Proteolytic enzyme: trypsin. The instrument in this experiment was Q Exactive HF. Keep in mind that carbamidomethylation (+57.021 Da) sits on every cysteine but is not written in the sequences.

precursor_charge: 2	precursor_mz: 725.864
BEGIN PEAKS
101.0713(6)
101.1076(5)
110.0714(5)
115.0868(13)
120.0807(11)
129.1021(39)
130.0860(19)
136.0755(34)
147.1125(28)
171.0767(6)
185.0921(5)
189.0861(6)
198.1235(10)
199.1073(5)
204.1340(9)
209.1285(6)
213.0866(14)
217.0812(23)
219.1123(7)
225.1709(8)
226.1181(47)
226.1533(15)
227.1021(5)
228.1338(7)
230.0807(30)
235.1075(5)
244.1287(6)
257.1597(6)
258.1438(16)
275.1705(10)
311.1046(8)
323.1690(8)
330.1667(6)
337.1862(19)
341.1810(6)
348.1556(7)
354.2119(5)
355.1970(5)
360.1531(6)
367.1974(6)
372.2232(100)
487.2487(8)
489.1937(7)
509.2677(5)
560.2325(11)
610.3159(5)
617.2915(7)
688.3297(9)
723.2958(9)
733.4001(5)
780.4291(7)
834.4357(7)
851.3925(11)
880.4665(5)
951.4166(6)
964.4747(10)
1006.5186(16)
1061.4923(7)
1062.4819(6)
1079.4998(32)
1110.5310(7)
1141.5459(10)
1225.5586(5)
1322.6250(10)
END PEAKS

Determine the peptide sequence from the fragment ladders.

A precursor at m/z 725.864 with charge 2+ means a neutral mass of 1449.713 Da.

y ladder, read from the C-terminal end, beginning with water plus a proton (19.018):
y1 147.1125: +128.0947 = K
y2 275.1705: +128.0580 = Q
y3 372.2232: +97.0527 = P
y4 487.2487: +115.0255 = D
y ion 834.4357: +347.1870 = an open gap
y ion 1225.5586: +391.1229 = an open gap
y ion 1322.6250: +97.0664 = P
Gap from the last y ion to MH+: 128.10 = K

The b series goes from the N-terminus, and its starting value is a proton (1.007):
b2 226.1533: +225.1460 = a gap that may be K + P (this step gives no order)
b3 341.1810: +115.0277 = D
b5 617.2915: +276.1105 = a gap that may be E + F (this step gives no order)
b6 688.3297: +71.0382 = A
b7 851.3925: +163.0628 = Y
b8 964.4747: +113.0822 = L/I
b9 1079.4998: +115.0251 = D
Last b -> MH+ - H2O (whole peptide): 353.21 = an open gap

These singly charged ions give only part of the sequence: KPD{276.1105}AYLDPQK. Each L may be isoleucine.

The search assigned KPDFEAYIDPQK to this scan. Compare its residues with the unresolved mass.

276.1105 = FE (calculated 276.111)
Whole peptide: calculated 1449.714 Da, measured 1449.713.

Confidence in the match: high
Ions assigned: {"Q immonium": 101.0713, "a1": 101.1076, "F immonium": 120.0807, "y1-H2O": 129.1021, "y1-NH3": 130.0860, "Y immonium": 136.0755, "y1": 147.1125, "internal-PD-CO": 185.0921, "internal-PQ-CO": 198.1235, "b2-NH3": 209.1285, "internal-PD": 213.0866, "internal-PQ": 226.1181, "b2": 226.1533, "internal-AY": 235.1075, "y2-H2O": 257.1597, "y2-NH3": 258.1438, "y2": 275.1705, "b3-H2O": 323.1690, "b3": 341.1810, "internal-FEA": 348.1556, "y3-H2O": 354.2119, "y3-NH3": 355.1970, "internal-PDF": 360.1531, "y3": 372.2232, "y4": 487.2487, "internal-PDFE": 489.1937, "internal-PDFEA": 560.2325, "b5": 617.2915, "b6": 688.3297, "internal-PDFEAY": 723.2958, "y7": 834.4357, "b7": 851.3925, "b8": 964.4747, "b9-H2O": 1061.4923, "b9-NH3": 1062.4819, "b9": 1079.4998, "y10": 1225.5586, "y11": 1322.6250}